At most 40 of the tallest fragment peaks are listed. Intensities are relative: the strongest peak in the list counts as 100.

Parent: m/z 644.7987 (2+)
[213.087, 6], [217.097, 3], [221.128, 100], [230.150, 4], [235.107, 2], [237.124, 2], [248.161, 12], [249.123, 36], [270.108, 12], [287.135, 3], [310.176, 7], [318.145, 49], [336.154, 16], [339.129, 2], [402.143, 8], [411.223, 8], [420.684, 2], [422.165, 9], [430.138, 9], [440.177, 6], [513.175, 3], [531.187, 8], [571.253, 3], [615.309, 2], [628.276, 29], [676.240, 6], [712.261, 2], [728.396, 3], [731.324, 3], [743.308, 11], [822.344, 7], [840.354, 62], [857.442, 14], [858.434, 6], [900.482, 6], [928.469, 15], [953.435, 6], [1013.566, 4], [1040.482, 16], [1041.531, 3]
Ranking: {"TFSLPDGC[Carbamidomethyl]TYK": 0.99}
Elemental formula: C57H85N13O19S | Calculated monoisotopic mass: 1287.5805 Da | Error: +1.8 ppm | Cleavages seen: 8 of 10 | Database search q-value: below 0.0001 | Species: Leishmania mexicana | Order taken from the database: T1-F2, Y10-K11
Annotated peaks:
[213.087, 6] [internal PD], [217.097, 3] [internal FS-H2O], [221.128, 100] [a2], [230.150, 4] [unassigned], [235.107, 2] [internal FS], [237.124, 2] [unassigned], [248.161, 12] [unassigned], [249.123, 36] [b2], [270.108, 12] [internal PDG], [287.135, 3] [unassigned], [310.176, 7] [y2], [318.145, 49] [b3-H2O], [336.154, 16] [b3], [339.129, 2] [unassigned], [402.143, 8] [unassigned], [411.223, 8] [y3], [420.684, 2] [y7++], [422.165, 9] [unassigned], [430.138, 9] [internal PDGC[Carbamidomethyl]], [440.177, 6] [unassigned], [513.175, 3] [unassigned], [531.187, 8] [internal PDGC[Carbamidomethyl]T], [571.253, 3] [y4], [615.309, 2] [unassigned], [628.276, 29] [y5], [676.240, 6] [unassigned], [712.261, 2] [unassigned], [728.396, 3] [unassigned], [731.324, 3] [unassigned], [743.308, 11] [y6], [822.344, 7] [y7-H2O], [840.354, 62] [y7], [857.442, 14] [unassigned], [858.434, 6] [unassigned], [900.482, 6] [unassigned], [928.469, 15] [unassigned], [953.435, 6] [y8], [1013.566, 4] [unassigned], [1040.482, 16] [y9], [1041.531, 3] [unassigned]

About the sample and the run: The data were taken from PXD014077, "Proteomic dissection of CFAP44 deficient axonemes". In terms of species, the sample is from Leishmania mexicana MHOM/GT/2001/U1103. Recorded for this sample: strain: MHOM/GT/2001/U1103 Cas9 T7; material: flagellar skeletons (axonemes) of promastigotes; genotype: parental (Cas9 T7); extract: detergent- and salt-insoluble flagellar skeleton fraction. The digestion used trypsin. The instrument was Q Exactive, and the fragmentation method was HCD.